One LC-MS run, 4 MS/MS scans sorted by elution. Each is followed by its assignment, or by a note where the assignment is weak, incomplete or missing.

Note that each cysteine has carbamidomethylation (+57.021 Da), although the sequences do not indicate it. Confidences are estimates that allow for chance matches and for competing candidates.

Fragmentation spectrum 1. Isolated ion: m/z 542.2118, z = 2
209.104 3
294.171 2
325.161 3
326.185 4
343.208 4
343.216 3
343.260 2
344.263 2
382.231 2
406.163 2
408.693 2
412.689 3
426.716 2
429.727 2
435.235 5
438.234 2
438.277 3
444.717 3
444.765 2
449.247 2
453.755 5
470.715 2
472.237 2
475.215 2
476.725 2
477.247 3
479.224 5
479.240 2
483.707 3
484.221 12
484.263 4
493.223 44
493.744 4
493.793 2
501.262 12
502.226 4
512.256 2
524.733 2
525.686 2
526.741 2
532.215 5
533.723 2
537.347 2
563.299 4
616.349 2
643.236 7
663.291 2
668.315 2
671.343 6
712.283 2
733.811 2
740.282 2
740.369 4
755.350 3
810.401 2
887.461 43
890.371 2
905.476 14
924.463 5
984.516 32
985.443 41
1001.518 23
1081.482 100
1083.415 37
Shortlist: unknown

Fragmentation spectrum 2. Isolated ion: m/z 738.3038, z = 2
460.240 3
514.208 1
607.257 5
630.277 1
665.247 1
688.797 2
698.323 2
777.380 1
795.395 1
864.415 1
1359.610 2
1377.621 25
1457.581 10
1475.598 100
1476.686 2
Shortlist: no confident match

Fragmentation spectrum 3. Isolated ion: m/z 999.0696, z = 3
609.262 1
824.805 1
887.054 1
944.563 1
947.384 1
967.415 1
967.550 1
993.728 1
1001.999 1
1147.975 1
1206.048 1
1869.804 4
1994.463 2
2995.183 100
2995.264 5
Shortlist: no confident match

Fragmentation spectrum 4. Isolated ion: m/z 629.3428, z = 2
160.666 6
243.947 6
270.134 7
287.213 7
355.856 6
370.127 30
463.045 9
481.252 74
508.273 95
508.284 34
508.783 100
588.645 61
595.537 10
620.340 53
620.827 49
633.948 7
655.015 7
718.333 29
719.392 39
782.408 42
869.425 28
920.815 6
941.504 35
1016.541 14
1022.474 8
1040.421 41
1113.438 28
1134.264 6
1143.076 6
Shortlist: {"LKAYEYTTIR": 0.30, "another sequence or form": 0.70}
Explained peaks: prec-H2O++ 620.340, prec-NH3++ 620.827, y6+ 782.408, b7+ 869.425

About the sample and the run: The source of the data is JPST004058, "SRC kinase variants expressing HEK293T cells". Sample from Homo sapiens. Sample conditions: strain: HEK293T; material: cell lysate; extract: TiO2 phosphopeptide enrichment. Proteins were digested with trypsin.